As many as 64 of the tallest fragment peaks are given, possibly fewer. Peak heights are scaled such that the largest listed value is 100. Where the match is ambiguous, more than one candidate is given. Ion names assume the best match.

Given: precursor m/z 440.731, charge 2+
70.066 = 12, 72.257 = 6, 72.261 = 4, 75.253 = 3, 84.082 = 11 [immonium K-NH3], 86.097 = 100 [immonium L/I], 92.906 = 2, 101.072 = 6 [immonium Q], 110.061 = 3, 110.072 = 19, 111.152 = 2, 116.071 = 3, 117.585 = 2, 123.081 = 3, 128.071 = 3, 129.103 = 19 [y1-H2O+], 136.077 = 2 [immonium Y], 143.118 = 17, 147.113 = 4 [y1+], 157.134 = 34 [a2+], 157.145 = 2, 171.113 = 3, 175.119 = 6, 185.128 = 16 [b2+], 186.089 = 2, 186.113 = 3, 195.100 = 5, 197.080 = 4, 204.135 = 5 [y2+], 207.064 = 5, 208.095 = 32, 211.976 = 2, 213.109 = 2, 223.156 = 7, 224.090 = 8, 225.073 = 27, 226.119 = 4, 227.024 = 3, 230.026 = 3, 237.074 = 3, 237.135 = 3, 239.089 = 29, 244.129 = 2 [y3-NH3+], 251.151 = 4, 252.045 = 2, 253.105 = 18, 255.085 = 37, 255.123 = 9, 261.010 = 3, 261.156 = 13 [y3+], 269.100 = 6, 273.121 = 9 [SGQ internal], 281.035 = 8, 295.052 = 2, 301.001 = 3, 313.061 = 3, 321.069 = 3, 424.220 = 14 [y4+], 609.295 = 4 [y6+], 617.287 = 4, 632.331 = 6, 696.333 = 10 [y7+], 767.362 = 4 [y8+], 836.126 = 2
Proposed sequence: LASGQYGGK
Conf.: confident, 99%
PTMs: none
Elemental formula: C38H61N11O13
Calculated monoisotopic mass: 879.4450 Da
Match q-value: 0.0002
Protein match: Large ribosomal subunit protein bL20 (rplT, A0A0K2G7B9)
Residues: 20-28
Protein's organism: Nitrospira moscoviensis
Measured neutral mass: 879.447 Da

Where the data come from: Origin (species): Nitrospira moscoviensis. The sample: strain: M-1; genome: NZ_CP011801.1; material: cells; medium: NOB mineral salts medium with nitrite; setting: membrane bioreactor, steady state; extract: membrane protein fraction (DDM solubilised). Digestion protease: trypsin. Analysis was carried out on Q Exactive.